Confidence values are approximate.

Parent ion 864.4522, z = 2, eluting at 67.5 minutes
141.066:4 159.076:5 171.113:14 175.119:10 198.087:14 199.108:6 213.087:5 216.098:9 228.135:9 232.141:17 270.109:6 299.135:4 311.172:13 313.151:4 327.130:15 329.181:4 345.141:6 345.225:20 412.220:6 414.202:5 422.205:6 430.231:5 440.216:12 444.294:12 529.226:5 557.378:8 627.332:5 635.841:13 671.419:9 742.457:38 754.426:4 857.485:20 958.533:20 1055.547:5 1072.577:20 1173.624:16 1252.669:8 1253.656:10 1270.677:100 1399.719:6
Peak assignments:
175.119 → y1 +R
232.141 → y2 +G
345.225 → y3 +L
444.294 → y4 +V
557.378 → y5 +L
671.419 → y6 +N
742.457 → y7 +A
857.485 → y8 +D
958.533 → y9 +T
1072.577 → y10 +N
1173.624 → y11 +T
1270.677 → y12 +P
635.841 → y12^2+
1399.719 → y13 +E
171.113 → b2 +LG
228.135 → b3 +G
329.181 → b4 +T
1055.547 → y10-NH3
1252.669 → y12-H2O
1253.656 → y12-NH3
627.332 → y12-NH3^2+
311.172 → b4-H2O
440.216 → b5-H2O
141.066 → internal GT-H2O
159.076 → internal GT
198.087 → internal TN-H2O
199.108 → internal PT
216.098 → internal TN
313.151 → internal PTN
345.141 → internal GGTE
414.202 → internal PTNT
529.226 → internal PTNTD
Call: LGGTEPTNTDANLVLGR, probability 99%
Mods: none
Monoisotopic mass: 1726.8850 Da
Matched intensity: 90%
Protein match: 5-oxoprolinase (ATP-hydrolyzing) (MSMEI_3879, I7G417)
Neutral mass: 1726.890 Da

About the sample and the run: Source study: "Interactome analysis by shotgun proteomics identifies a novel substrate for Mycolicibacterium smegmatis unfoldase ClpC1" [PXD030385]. Sample organism: Mycolicibacterium smegmatis MC2 155. The sample: strain: MC2155; treatment: anti-FLAG co-immunoprecipitation. Digest: trypsin. These spectra were measured on Q Exactive.